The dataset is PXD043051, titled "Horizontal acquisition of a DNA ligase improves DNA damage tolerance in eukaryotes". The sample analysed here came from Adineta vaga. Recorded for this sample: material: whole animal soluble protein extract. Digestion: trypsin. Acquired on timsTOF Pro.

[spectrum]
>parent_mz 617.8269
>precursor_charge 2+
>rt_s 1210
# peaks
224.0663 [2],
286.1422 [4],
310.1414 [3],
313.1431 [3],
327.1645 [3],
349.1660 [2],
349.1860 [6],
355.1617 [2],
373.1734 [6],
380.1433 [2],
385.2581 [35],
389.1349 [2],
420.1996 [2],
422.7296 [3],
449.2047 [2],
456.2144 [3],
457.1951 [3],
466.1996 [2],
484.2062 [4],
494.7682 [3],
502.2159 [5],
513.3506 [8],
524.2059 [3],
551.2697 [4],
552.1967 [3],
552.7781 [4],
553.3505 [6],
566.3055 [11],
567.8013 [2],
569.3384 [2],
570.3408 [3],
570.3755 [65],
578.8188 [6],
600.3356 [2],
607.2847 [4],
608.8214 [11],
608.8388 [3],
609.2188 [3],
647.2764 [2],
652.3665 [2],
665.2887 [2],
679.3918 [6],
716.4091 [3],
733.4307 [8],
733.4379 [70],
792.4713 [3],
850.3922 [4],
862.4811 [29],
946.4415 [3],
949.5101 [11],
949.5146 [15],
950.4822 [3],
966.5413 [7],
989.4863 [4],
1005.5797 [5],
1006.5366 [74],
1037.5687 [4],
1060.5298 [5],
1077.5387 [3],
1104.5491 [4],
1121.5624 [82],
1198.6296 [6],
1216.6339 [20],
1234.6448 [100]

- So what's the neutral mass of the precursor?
  With 1.00728 as the proton mass, (m/z − 1.00728) × 2 = 1233.639 Da.

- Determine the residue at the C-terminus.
  Arginine, symbol R.

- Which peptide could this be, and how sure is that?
  LDGSEYGKPIR
Certainty: 99%
Not ruled out: none in contention

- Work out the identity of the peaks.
  b3 286.1422; YGK internal 349.1860; b4-H2O 355.1617; b4 373.1734; SEY internal 380.1433; y3 385.2581; DGSE internal 389.1349; b5-H2O 484.2062; y9-H2O(2+) 494.7682; b5 502.2159; y4 513.3506; y10-NH3(2+) 552.7781; y5-NH3 553.3505; y5 570.3755; prec-H2O(2+) 608.8214; b6-H2O 647.2764; b6 665.2887; y6-NH3 716.4091; y6 733.4379; b8 850.3922; y7 862.4811; y8 949.5101; y9 1006.5366; b10 1060.5298; y10-NH3 1104.5491; y10 1121.5624; prec 1234.6448

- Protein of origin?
  Maltose/galactoside acetyltransferase domain-containing protein (EDS130_LOCUS26394, A0A814XUB9, Adineta ricciae), residues 129 to 139; it is shared, with other genes numbering 1.

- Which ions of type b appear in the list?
  b3, b4, b5, b6, b8 and b10.

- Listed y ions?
  y3, y4, y5, y6, y7, y8, y9 and y10.